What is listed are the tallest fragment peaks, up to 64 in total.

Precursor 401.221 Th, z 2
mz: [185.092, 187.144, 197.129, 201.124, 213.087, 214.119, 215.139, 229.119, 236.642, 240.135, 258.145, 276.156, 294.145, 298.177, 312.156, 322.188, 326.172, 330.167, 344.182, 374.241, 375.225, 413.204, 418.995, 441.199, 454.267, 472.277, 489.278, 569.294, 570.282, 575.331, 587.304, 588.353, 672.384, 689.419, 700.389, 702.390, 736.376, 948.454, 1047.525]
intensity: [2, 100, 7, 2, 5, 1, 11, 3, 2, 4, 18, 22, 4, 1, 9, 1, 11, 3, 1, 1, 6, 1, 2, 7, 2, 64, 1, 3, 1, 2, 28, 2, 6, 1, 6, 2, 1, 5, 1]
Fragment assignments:
  276.156 y2 +EK
  375.225 y3 +V
  472.277 y4 +P
  236.642 y4++
  587.304 y5 +D
  700.389 y6 +L
  215.139 b2 +TL
  330.167 b3 +D
  258.145 y2-H2O
  454.267 y4-H2O
  569.294 y5-H2O
  570.282 y5-NH3
  197.129 b2-H2O
  312.156 b3-H2O
  187.144 a2
  185.092 int(DP-CO)
  201.124 int(LD-CO)
  213.087 int(DP)
  229.119 int(LD)
  326.172 int(LDP)
  441.199 int(DPVE)
Call: TLDPVEK (99%)
Theoretical neutral mass: 800.4280 Da; Matched intensity: 89%; Bond coverage: 5 of 6; Precursor neutral mass: 800.427 Da; Peptide ends: one end was not made by the enzyme

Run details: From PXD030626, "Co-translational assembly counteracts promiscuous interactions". Sample organism: Saccharomyces cerevisiae. Sample conditions: material: affinity pull-down eluate. Cleavage enzyme: trypsin. What were the spectra measured on? Orbitrap Fusion Lumos. Processing: isotope clusters collapsed and converted to charge 1; other peaks left as measured.